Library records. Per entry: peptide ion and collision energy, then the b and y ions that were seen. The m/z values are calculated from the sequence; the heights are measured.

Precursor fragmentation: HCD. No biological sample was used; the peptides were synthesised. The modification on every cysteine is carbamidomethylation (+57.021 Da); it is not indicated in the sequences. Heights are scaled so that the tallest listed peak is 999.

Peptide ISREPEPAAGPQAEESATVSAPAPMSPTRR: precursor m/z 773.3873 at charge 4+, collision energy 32
1. {175.119, 93} <y1>
2. {201.123, 33} <b2>
3. {356.685, 47} <b6^2+>
4. {357.224, 28} <b3>
5. {405.211, 133} <b7^2+>
6. {422.727, 49} <y7^2+>
7. {440.730, 76} <b8^2+>
8. {476.248, 63} <b9^2+>
9. {486.267, 76} <b4>
10. {504.759, 109} <b10^2+>
11. {506.771, 134} <y9^2+>
12. {542.290, 68} <y10^2+>
13. {585.806, 303} <y11^2+>
14. {617.315, 110} <b12^2+>
15. {635.340, 165} <y12^2+>
16. {652.833, 123} <b13^2+>
17. {685.864, 423} <y13^2+>
18. {695.013, 466} <y20^3+>
19. {712.362, 555} <b6>
20. {714.020, 58} <y21^3+>
21. {717.355, 37} <b14^2+>
22. {721.383, 332} <y14^2+>
23. {764.899, 837} <y15^2+>
24. {781.876, 40} <b15^2+>
25. {793.729, 76} <y24^3+>
26. {825.392, 40} <b16^2+>
27. {829.420, 746} <y16^2+>
28. {880.452, 286} <b8>
29. {893.941, 774} <y17^2+>
30. {911.434, 44} <b18^2+>
31. {929.460, 999} <y18^2+>
32. {951.489, 572} <b9>
33. {993.489, 345} <y19^2+>
34. {1008.511, 605} <b10>
35. {1012.536, 58} <y9>
36. {1042.016, 561} <y20^2+>
37. {1070.526, 313} <y21^2+>
38. {1106.045, 179} <y22^2+>
39. {1141.563, 74} <y23^2+>
40. {1190.090, 45} <y24^2+>
41. {1233.622, 48} <b12>

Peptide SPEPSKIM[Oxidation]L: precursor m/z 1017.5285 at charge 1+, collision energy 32
1. {185.092, 156} <b2>
2. {279.137, 67} <y2>
3. {314.135, 146} <b3>
4. {392.221, 78} <y3>
5. {411.187, 59} <b4>
6. {498.219, 89} <b5>
7. {520.316, 229} <y4>
8. {607.348, 56} <y5>
9. {626.314, 544} <b6>
10. {704.401, 999} <y6>
11. {739.398, 762} <b7>
12. {833.444, 70} <y7>
13. {886.434, 171} <b8>
14. {930.496, 54} <y8>

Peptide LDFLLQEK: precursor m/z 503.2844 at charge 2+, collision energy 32
1. {147.113, 63} <y1>
2. {229.118, 649} <b2>
3. {259.153, 14} <y4^2+>
4. {276.155, 230} <y2>
5. {376.187, 419} <b3>
6. {389.229, 35} <y6^2+>
7. {404.214, 307} <y3>
8. {489.271, 96} <b4>
9. {517.298, 980} <y4>
10. {602.355, 7} <b5>
11. {630.382, 564} <y5>
12. {777.451, 999} <y6>
13. {892.477, 704} <y7>

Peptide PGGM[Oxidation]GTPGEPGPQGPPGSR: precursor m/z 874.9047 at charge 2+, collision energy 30
1. {155.081, 28} <b2>
2. {175.119, 34} <y1>
3. {212.103, 74} <b3>
4. {262.151, 9} <y2>
5. {319.172, 15} <y3>
6. {359.138, 132} <b4>
7. {416.160, 40} <b5>
8. {416.225, 52} <y4>
9. {475.246, 42} <y10^2+>
10. {513.278, 146} <y5>
11. {517.208, 234} <b6>
12. {570.299, 155} <y6>
13. {614.260, 14} <b7>
14. {616.805, 93} <y13^2+>
15. {795.411, 68} <y8>
16. {800.324, 141} <b9>
17. {852.432, 41} <y9>
18. {949.485, 999} <y10>
19. {954.399, 15} <b11>
20. {1078.528, 37} <y11>
21. {1135.549, 51} <y12>
22. {1179.510, 13} <b13>
23. {1232.602, 832} <y13>
24. {1236.531, 12} <b14>
25. {1333.650, 43} <y14>
26. {1390.671, 77} <y15>